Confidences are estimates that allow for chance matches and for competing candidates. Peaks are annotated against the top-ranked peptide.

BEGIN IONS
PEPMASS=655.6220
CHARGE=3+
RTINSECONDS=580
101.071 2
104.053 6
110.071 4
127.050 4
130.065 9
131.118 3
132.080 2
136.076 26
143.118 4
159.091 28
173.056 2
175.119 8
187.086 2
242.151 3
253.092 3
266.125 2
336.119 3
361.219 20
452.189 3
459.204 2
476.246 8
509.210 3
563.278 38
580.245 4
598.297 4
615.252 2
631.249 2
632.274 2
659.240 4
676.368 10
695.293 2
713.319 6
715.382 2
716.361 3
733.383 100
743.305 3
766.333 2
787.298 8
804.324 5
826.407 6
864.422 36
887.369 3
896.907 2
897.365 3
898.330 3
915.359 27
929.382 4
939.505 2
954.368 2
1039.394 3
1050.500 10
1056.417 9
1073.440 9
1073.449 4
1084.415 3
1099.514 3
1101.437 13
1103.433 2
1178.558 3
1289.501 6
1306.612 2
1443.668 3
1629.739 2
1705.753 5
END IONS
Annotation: immonium Q 101.071, immonium M 104.053, immonium H 110.071, immonium Y 136.076, immonium W 159.091, b2 173.056, y1 175.119, int. DH 253.092, int. HQ 266.125, b3 336.119, y3 361.219, int. ADHQ 452.189, y4 476.246, int. DHQQ 509.210, y5 563.278, a6 631.249, b6 659.240, y6 676.368, y7-17 716.361, y7 733.383, b7 787.298, y8 864.422, b16-17^2 887.369, y15^2 896.907, b8-17 898.330, b8 915.359, y9 1050.500, a9 1073.440, b9-17 1084.415, b9 1101.437, y10 1178.558, b11 1289.501, y11 1306.612, y12 1443.668, y14 1629.739
Candidate: GDYADHQQWMGLSDSVR (prob. 99%)
Calculated monoisotopic mass: 1963.8483 Da
Mass error: -2.1 ppm
Intensity explained: 79%
Cleavages seen: 13 of 16
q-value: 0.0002

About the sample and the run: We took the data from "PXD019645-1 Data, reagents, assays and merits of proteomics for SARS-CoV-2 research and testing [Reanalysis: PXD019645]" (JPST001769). Proteolytic enzyme: trypsin. Acquired on Orbitrap Fusion Lumos.